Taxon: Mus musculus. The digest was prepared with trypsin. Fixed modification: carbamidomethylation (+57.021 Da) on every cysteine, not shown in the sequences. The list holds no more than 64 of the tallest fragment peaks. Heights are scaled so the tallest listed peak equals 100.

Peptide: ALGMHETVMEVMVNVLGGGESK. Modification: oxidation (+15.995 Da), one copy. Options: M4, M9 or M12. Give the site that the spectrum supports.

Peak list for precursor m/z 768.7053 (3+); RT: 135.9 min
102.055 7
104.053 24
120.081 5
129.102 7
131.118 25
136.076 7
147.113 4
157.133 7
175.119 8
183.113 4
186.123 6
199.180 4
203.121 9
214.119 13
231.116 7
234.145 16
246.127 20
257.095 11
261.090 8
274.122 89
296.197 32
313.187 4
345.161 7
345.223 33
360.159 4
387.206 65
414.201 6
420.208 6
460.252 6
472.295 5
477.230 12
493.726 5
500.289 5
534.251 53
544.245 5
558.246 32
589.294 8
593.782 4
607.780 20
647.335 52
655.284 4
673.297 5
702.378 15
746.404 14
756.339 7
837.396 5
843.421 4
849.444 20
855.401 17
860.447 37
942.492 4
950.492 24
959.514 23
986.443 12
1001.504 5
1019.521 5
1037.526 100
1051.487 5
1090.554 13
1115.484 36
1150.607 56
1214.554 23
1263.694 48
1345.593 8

The modification lies on M4, hence ALGM(+15.99)HETVMEVMVNVLGGGESK. Modification at M4 explains b6 at 655.284, b7 at 756.339 and b8 at 855.401; modification at M9 does not. With the modification on M4 there is a fit to b10 2+ at 558.246, b10 at 1115.484 and b11 at 1214.554; with it on M12 there is not.

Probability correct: 0.99
Matched peaks: 534.251 -> y6 | 647.335 -> y7 | 860.447 -> y9 | 1115.484 -> b10 | 558.246 -> b10 2+ | 104.053 -> immonium M | 959.514 -> y10 | 1214.554 -> b11 | 607.780 -> b11 2+ | 855.401 -> b8 | 234.145 -> y2 | 746.404 -> y8 | 1090.554 -> y11 | 477.230 -> y5 | 986.443 -> b9 | 1345.593 -> b12 | 157.133 -> a2 | 345.161 -> int MVN | 102.055 -> immonium E | 129.102 -> y1-H2O | 756.339 -> b7 | 420.208 -> y4 | 837.396 -> b8-H2O | 1051.487 -> y20-H2O 2+ | 493.726 -> b9 2+ | 673.297 -> b12 2+ | 843.421 -> y9-NH3 | 147.113 -> y1 | 655.284 -> b6 | 942.492 -> y10-NH3 | 360.159 -> int VME | 313.187 -> int VNV